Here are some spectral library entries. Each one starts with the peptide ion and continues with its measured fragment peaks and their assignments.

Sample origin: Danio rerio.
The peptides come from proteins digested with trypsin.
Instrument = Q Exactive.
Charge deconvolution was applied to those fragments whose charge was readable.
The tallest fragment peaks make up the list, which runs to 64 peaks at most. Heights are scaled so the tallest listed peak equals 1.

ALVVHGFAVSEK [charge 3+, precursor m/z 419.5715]
-----
102.06 0.074 = imm(E)
103.05 0.027
110.07 0.390 = imm(H)
120.08 0.714 = imm(F)
129.10 0.298 = y1-H2O
130.09 0.219 = y1-NH3
136.08 0.085
141.10 0.026
143.12 0.088 = internal AV-CO
147.11 0.348 = y1
149.02 0.072
157.13 0.654 = a2
159.09 0.032
166.06 0.062
171.11 0.027 = internal AV
171.15 0.155
175.12 0.035
180.06 0.038
185.13 0.141 = b2
185.16 0.106 = internal LV-CO
187.11 0.031 = internal VS
195.09 0.083 = internal HG
197.13 0.031
207.11 0.079
209.14 0.025 = internal VH-CO
213.16 0.040 = internal LV
220.11 0.029
235.11 0.063
237.13 0.094 = internal VH
243.10 0.029
251.15 0.049
258.14 0.071 = y2-H2O
260.20 0.097
263.10 0.028
267.03 0.065
284.06 0.154
306.04 0.039
313.19 0.028
318.19 0.030
336.20 0.094 = internal VVH
362.20 0.033
363.19 0.113 = y3
393.22 0.036 = internal VVHG
413.19 0.044 = internal HGFA
462.25 0.042 = y4
512.26 0.102
533.29 0.041 = y5
563.74 0.025
572.75 0.040
575.34 0.026
599.29 0.028
603.33 0.070
611.33 0.040
680.36 0.062 = y6
690.36 0.182
723.38 0.040
724.40 0.031
737.38 0.365 = y7
772.50 0.035
856.43 0.040 = y8-H2O
874.44 1.000 = y8
938.47 0.037
973.51 0.144 = y9
1072.58 0.078 = y10
-----
ID confidence: 0.99

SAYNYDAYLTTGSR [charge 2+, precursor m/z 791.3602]
-----
101.07 0.116
102.06 0.155
110.07 0.269
116.07 0.064
120.08 0.187
129.10 0.199
130.09 0.062
131.08 0.080 = a2
136.08 1.000 = imm(Y)
143.08 0.045
143.12 0.092
147.11 0.195
159.08 0.080 = b2
159.09 0.112
161.09 0.035
171.08 0.102
175.12 0.256 = y1
185.13 0.039
186.09 0.047
187.14 0.238
189.09 0.041
197.13 0.056
199.07 0.065
201.12 0.057
212.10 0.082
215.14 0.099
216.10 0.035
217.08 0.062
223.11 0.074
226.12 0.065
231.10 0.039
233.09 0.044
242.15 0.054
245.08 0.097
250.12 0.086
257.12 0.068
261.16 0.053
278.11 0.088
286.10 0.051
292.13 0.059
301.13 0.042
314.33 0.040
319.17 0.034 = y3
350.14 0.040 = internal YDA
391.16 0.046
492.25 0.047 = y9²⁺
521.27 0.060 = y5
575.32 0.043
634.35 0.110 = y6
712.33 0.036 = y12²⁺
731.37 0.040
770.36 0.036
797.41 0.130 = y7
823.39 0.042
868.44 0.116 = y8
909.43 0.095
944.53 0.055
983.48 0.242 = y9
1016.42 0.068
1037.50 0.063
1068.49 0.056
1146.53 0.175 = y10
1243.56 0.040 = y11-NH3
1260.60 0.043 = y11
-----
ID confidence: 0.99

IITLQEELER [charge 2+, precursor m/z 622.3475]
-----
101.07 0.068 = imm(Q)
102.06 0.064 = imm(E)
110.07 0.099
120.08 0.438
129.10 0.133
130.06 0.039
130.09 0.071
136.08 0.848
147.11 0.136
157.13 0.184
159.09 0.042
173.13 0.066
175.09 0.054
175.12 0.265 = y1
183.11 0.041
183.15 0.042
185.13 0.150
187.14 0.203
197.13 0.042
199.18 0.679 = a2
201.12 0.404
215.14 0.147
217.13 0.049
219.11 0.109
219.15 0.108
227.18 0.268 = b2
229.12 0.121
235.11 0.696
242.15 0.089
245.13 0.045
263.10 0.378
267.12 0.133
274.12 0.058
310.21 0.083 = b3-H2O
328.22 0.104 = b3
417.24 0.038 = y3
426.17 0.079
472.29 0.911
546.29 0.100 = y4
587.31 0.100
628.38 0.050
640.27 0.041
656.40 0.067
671.35 0.047
675.33 0.204 = y5
688.36 0.385
699.41 0.057
741.32 0.056
757.45 0.055
786.36 0.042 = y6-NH3
801.39 0.066
803.39 0.347 = y6
819.40 0.396
855.45 0.048
916.47 0.216 = y7
982.46 0.235
999.49 0.045
1014.59 0.066
1017.52 1.000 = y8
1030.57 0.075
1060.47 0.080
1130.60 0.053 = y9
1131.52 0.072
1532.70 0.124
-----
ID confidence: 0.99

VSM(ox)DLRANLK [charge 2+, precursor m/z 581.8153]
-----
101.07 0.237
101.11 0.067 = imm(K)
102.06 0.146
110.07 0.314
120.08 0.103
128.07 0.084
129.07 0.131
129.10 0.999 = y1-H2O
130.09 0.493 = y1-NH3
132.08 0.131
136.08 0.192
147.11 0.823 = y1
155.08 0.080
159.11 0.165 = a2
167.08 0.071
173.13 0.079
183.15 0.259
185.09 0.062
187.11 0.216 = b2
189.16 0.059
193.10 0.153
201.09 0.061
201.12 0.113
226.08 0.130
226.12 0.081
226.15 0.074
229.12 0.076
242.11 0.157
242.15 0.082
243.11 0.178
244.13 0.081
244.17 0.742
260.20 0.073 = y2
270.11 0.204
275.21 0.270
357.73 0.105 = y6²⁺
389.11 0.066
406.14 0.119
409.21 0.068
488.77 0.064 = y8²⁺
531.24 0.151
579.33 0.119
644.33 0.177
708.37 0.257
714.46 0.173 = y6
757.40 0.138
821.44 0.117
821.45 0.265
829.49 0.123 = y7
839.43 0.096 = b8-CH4SO
903.43 0.075 = b8
912.52 0.086
920.43 0.083
949.51 0.543
952.43 0.140
999.56 0.482 = y9-CH4SO
1000.55 0.066
1016.49 0.078
1063.56 0.432 = y9
1098.63 0.945
1162.62 1.000 = precursor
1290.62 0.174
1403.71 0.196
1474.74 0.300
-----
ID confidence: 0.99

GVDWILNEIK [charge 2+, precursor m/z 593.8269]
-----
110.07 0.042
120.08 0.066
129.10 1.000 = a2
130.07 0.041
130.09 0.056 = y1-NH3
132.08 0.054
136.08 0.234
143.05 0.040
147.11 0.149 = y1
157.10 0.430 = b2
159.09 0.439 = imm(W)
171.15 0.050
183.15 0.076
187.09 0.035
187.14 0.028
199.14 0.053
200.14 0.022 = internal LN-CO
201.12 0.022
215.10 0.024 = internal VD
215.14 0.034
227.17 0.025 = internal IL
228.13 0.041 = internal LN
244.09 0.080 = internal NE
260.20 0.150 = y2
272.12 0.147 = b3
272.17 0.065 = internal WI-CO
274.12 0.245 = internal DW-CO
284.10 0.058
300.17 0.038 = internal WI
302.11 0.263 = internal DW
312.19 0.014
340.15 0.022
341.22 0.015 = internal ILN
353.15 0.031
357.18 0.217 = internal LNE
362.21 0.016
371.23 0.048 = y3-H2O
389.24 0.042 = y3
413.19 0.037
415.20 0.100 = internal DWI
430.21 0.102 = a4
456.25 0.015
458.20 0.042 = b4
470.26 0.094 = internal ILNE
472.22 0.019
473.24 0.016
486.26 0.026 = y4-NH3
500.23 0.042
503.28 0.224 = y4
522.29 0.018
571.29 0.017 = b5
581.02 0.018
597.32 0.016
616.37 0.554 = y5
670.33 0.041
677.39 0.015
729.34 0.015
729.45 0.507 = y6
736.42 0.035
771.36 0.039
875.50 0.183
915.53 0.209 = y7
946.55 0.021
1030.55 0.366 = y8
-----
ID confidence: 0.99

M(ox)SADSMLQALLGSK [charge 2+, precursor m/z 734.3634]
-----
101.07 0.093 = imm(Q)
102.06 0.095
110.07 0.158
120.08 0.602
129.10 0.346 = y1-H2O
130.09 0.231 = y1-NH3
136.04 0.193
136.08 0.338
139.02 0.434
147.11 0.396 = y1
155.08 0.147
159.08 0.097
159.09 0.129
173.13 0.477
175.12 0.229
178.05 0.088
183.15 0.089
185.13 0.084
185.16 0.143
199.18 0.086
200.14 0.088
201.12 0.503
203.10 0.091
211.05 0.162
215.14 0.121
223.07 0.577
228.13 0.135
233.06 0.845
234.14 0.103 = y2
235.11 0.105
242.15 0.122
243.13 0.114
251.07 0.554
258.11 0.125
262.09 0.148
274.10 0.122 = internal SAD
291.17 0.511 = y3
304.10 0.425
313.19 0.110 = internal LQA
367.08 1.000
404.25 0.420 = y4
435.27 0.202
437.13 0.388
463.15 0.082
467.09 0.542
508.17 0.129 = b5
517.33 0.181 = y5
588.37 0.405 = y6
600.28 0.083
699.40 0.085 = y7-NH3
714.36 0.105
716.43 0.315 = y7
748.40 0.992
829.51 0.705 = y8
895.47 0.514
960.55 0.474 = y9
978.49 0.127
1031.60 0.194
1032.58 0.146
1042.48 0.084
1092.54 0.119
1146.61 0.433
1156.55 0.172
1217.65 0.089
-----
ID confidence: 0.95